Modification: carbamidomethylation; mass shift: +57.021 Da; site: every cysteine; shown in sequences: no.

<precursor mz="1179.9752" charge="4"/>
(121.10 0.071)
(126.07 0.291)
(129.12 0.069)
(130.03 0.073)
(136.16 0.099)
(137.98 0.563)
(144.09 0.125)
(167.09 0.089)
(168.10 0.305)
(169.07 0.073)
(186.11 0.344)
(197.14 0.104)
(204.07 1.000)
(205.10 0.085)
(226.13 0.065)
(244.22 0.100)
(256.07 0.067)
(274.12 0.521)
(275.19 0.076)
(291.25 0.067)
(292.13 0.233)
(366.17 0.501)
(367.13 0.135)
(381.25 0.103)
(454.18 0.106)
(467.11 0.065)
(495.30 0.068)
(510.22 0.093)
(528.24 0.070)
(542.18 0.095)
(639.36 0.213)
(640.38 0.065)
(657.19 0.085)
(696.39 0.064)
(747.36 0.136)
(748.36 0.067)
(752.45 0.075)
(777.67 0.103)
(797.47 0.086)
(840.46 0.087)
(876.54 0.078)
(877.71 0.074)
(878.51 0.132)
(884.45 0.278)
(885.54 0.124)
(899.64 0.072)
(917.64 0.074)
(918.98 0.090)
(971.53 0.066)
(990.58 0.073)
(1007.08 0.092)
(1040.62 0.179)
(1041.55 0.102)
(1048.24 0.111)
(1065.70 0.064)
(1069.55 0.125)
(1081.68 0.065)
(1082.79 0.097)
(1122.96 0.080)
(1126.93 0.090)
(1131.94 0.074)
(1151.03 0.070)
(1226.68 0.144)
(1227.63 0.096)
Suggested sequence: unknown
Measured neutral mass: 4715.872 Da

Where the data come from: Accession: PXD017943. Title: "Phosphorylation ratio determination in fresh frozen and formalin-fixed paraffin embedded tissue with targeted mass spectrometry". Species: Homo sapiens. Recorded for this sample: material: fresh frozen brain tissue; clinical group: normal brain. The instrument was Orbitrap Fusion Lumos. Fragment masses are of low resolution, good to about 0.5 m/z.